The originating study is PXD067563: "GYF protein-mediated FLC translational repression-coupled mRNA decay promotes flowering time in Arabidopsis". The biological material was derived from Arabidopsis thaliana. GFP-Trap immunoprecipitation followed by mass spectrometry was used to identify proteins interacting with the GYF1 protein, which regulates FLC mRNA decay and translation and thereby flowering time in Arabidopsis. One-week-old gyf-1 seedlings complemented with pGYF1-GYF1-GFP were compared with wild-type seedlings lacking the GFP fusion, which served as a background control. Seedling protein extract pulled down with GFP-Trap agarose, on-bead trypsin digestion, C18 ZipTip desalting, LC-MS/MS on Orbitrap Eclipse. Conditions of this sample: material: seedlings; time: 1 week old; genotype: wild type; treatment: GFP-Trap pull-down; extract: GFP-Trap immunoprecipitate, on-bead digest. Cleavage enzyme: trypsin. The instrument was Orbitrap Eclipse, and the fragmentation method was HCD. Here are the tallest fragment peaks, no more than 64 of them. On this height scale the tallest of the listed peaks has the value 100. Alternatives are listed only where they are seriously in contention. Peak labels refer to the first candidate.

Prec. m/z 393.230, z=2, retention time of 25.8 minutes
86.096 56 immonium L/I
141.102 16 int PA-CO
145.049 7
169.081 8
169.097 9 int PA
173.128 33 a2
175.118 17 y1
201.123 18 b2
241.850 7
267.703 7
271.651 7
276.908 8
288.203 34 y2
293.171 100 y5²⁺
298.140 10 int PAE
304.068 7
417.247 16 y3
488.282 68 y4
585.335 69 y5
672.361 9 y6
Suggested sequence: LSPAELR
Match probability: 99%
Alternative assignments: none found
PTMs: none | Chemical formula: C34H60N10O11 | Calculated mass: 784.4443 Da | Bond coverage: 6 of 6 | Protein's organism: Arabidopsis thaliana | Measured neutral mass: 784.445 Da | Stretches of unproven order: none